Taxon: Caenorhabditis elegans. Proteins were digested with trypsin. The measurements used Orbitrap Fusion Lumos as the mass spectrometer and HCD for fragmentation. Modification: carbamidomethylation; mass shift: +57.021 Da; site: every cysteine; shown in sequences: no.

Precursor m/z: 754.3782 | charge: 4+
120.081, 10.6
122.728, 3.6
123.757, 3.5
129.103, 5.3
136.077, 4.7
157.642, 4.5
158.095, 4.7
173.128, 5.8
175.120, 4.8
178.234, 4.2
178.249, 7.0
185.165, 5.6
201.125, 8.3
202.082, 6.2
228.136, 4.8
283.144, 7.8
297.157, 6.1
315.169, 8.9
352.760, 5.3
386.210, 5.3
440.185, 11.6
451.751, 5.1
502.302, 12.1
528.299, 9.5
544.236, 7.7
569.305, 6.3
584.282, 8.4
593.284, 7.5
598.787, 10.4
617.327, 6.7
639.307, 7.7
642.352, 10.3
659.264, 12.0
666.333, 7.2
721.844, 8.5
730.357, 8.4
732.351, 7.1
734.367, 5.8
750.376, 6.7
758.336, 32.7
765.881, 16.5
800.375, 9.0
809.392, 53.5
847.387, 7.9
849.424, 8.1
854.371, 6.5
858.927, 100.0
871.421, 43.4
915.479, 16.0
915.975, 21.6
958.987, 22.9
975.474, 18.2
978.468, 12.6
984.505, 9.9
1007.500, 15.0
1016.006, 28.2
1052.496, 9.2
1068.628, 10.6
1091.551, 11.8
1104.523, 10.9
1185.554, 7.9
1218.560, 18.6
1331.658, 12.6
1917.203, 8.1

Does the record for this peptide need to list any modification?
Nope.

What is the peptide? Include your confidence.
DNKDADVLINSIVSAQLNEKDDDVVER
P(correct): 0.99

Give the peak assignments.
175.12 [y1]; 502.30 [y4]; 617.33 [y5]; 732.35 [y6]; 847.39 [y7]; 975.47 [y8]; 1104.52 [y9]; 1218.56 [y10]; 1331.66 [y11]; 666.33 [y11++]; 730.36 [y12++]; 765.88 [y13++]; 809.39 [y14++]; 858.93 [y15++]; 915.48 [y16++]; 958.99 [y17++]; 1016.01 [y18++]; 544.24 [b5]; 659.26 [b6]; 758.34 [b7]; 871.42 [b8]; 984.51 [b9]; 593.28 [b11++]; 158.10 [y1-NH3]; 386.21 [y3-NH3]; 721.84 [y12-NH3++]; 800.38 [y14-H2O++]; 1007.50 [y18-NH3++]; 584.28 [b11-H2O++]; 734.37 [b14-NH3++]; 202.08 [a2]; 173.13 [int(SI-CO)]; 201.13 [int(SI)]; 228.14 [int(IN)]; 315.17 [int(KDA)]; 915.98 [y16++ isotope]

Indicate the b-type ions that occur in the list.
b5, b6, b7, b8, b9 and b11.

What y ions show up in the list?
y1, y4, y5, y6, y7, y8, y9, y10, y11, y12, y13, y14, y15, y16, y17 and y18.

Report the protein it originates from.
Coatomer subunit epsilon (cope-1, O62246), residues 232 to 258.

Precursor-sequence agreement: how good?
The expected m/z is 754.3783, making the error -0.1 ppm.